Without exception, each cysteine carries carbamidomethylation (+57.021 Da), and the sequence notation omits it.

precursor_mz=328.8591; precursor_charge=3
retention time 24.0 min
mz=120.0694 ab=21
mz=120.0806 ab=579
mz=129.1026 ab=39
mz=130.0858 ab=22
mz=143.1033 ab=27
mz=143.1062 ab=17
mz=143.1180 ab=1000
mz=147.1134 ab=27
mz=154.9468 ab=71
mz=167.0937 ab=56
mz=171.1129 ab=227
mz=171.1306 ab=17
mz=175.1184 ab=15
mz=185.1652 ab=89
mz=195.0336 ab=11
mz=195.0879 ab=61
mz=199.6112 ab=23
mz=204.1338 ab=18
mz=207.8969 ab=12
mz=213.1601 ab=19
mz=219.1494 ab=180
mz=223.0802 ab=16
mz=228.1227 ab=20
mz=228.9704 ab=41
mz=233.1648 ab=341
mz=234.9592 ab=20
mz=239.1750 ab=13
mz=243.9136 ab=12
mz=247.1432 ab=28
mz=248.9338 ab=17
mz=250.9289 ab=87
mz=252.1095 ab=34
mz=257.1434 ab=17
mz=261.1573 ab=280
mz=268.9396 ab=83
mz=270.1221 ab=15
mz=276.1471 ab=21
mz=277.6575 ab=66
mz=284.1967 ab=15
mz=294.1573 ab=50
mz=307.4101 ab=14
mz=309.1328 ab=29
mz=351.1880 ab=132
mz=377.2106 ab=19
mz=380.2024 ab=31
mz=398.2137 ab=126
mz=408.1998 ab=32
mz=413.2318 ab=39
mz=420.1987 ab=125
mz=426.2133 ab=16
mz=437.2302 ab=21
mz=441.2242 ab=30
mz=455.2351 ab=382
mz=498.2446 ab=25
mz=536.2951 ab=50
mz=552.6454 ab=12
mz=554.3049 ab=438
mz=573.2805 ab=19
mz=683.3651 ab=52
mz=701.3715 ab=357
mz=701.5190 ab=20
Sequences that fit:
1. VHGFAVLGGK - 90%
Molecular formula: C46H73N13O11 | Precursor mass error: +0.2 ppm | Explained intensity: 19% | Order not fixed by the main ion series: V1-G3, A5-L7
Annotated peaks: 120.0806 (immonium F), 129.1026 (y1-H2O), 130.0858 (y1-NH3), 147.1134 (y1), 204.1338 (y2), 261.1573 (y3), 276.1471 (b3-H2O), 294.1573 (b3), 413.2318 (a4), 441.2242 (b4)

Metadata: Sample details: organism: Metallosphaera javensis; material: whole cells; treatment: none (host monoculture). Protease used: trypsin. Recorded with HCD fragmentation (instrument: Orbitrap Exploris 480).